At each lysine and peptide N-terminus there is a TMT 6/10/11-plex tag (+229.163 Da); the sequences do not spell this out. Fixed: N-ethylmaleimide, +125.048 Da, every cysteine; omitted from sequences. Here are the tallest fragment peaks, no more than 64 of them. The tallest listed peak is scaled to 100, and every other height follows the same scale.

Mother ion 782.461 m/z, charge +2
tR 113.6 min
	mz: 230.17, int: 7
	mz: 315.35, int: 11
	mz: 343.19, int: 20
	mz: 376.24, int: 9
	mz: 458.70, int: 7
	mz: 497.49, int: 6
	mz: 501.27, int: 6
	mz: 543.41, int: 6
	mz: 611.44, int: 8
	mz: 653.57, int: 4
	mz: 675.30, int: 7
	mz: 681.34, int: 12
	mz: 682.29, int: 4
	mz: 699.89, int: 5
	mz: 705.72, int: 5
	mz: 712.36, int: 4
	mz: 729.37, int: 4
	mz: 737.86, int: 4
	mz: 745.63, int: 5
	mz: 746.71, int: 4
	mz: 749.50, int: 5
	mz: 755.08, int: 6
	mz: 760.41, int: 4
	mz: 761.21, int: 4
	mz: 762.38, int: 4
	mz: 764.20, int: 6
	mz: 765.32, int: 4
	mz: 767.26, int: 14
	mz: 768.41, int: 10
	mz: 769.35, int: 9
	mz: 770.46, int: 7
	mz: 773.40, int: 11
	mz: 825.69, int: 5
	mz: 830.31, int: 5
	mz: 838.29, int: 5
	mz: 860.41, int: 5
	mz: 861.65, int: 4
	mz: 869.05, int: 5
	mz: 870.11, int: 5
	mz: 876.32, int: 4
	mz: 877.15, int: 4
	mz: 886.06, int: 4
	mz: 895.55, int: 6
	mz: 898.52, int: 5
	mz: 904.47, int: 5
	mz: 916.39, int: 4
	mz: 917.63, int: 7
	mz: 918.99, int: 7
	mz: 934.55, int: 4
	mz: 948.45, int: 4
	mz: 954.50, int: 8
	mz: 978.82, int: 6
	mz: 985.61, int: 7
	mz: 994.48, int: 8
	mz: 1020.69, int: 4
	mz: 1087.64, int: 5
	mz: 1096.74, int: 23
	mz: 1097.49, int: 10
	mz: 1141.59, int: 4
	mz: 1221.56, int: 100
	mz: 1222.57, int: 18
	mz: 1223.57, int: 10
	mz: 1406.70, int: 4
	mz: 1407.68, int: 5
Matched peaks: 768.41 = y6; 954.50 = y8 +GE; 1221.56 = y11 +PGL; 611.44 = y11++; 343.19 = b1 +L; 895.55 = b7; 994.48 = b8 +V; 1141.59 = b9 +F; 315.35 = a1; 773.40 = p-H2O++; 1222.57 = y11 isotope
Proposed sequence: LPGLGEVVFFTR - high
PTMs: only the fixed ones; Formula: C72[13C]4H119N16[15N]O18; Calculated mass: 1562.9024 Da; Cleavages seen: 6 of 11; Source protein: Autophagy-related protein 9A (Atg9a, Q68FE2); Residues: 234-245; Precursor neutral mass: 1562.907 Da; Stretches of unproven order: P2-L4, G5-E6, F10-R12

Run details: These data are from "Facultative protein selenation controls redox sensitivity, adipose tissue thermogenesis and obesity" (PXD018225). The origin of the sample is Mus musculus. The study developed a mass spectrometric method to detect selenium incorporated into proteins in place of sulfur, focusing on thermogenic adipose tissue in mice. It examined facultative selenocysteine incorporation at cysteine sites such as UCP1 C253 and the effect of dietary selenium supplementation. The protein sample was treated with trypsin for digestion. Instrument and fragmentation method: LTQ Orbitrap Velos, CID. The fragment scans are low resolution (about ±0.5 m/z).